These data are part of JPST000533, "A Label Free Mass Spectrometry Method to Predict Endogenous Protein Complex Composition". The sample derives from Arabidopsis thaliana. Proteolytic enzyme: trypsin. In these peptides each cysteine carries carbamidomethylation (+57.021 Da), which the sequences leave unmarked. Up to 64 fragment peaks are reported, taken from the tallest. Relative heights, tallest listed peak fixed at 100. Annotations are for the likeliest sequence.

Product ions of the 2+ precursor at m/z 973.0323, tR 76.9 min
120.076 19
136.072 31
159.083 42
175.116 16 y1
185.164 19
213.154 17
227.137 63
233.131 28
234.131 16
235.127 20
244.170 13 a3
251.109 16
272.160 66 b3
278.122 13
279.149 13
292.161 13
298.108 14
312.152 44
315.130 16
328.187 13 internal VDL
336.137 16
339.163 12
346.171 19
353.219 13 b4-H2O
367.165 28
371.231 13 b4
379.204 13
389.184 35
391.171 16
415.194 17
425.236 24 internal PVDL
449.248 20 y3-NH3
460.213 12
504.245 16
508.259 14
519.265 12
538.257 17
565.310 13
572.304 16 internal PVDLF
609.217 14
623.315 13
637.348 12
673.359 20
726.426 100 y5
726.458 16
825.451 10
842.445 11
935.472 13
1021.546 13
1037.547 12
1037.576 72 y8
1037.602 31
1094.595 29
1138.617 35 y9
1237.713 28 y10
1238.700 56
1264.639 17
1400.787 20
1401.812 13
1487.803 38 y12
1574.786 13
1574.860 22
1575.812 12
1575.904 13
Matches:
#1 SALVSSYVTPVDLFYKR (prob. 99%)
Modifications: none; Molecular formula: C91H141N21O26; Explained intensity: 32%; Cleavages seen: 8 of 16; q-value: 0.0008; Stretches of unproven order: S1-L3, S6-Y7, P10-D12, L13-K16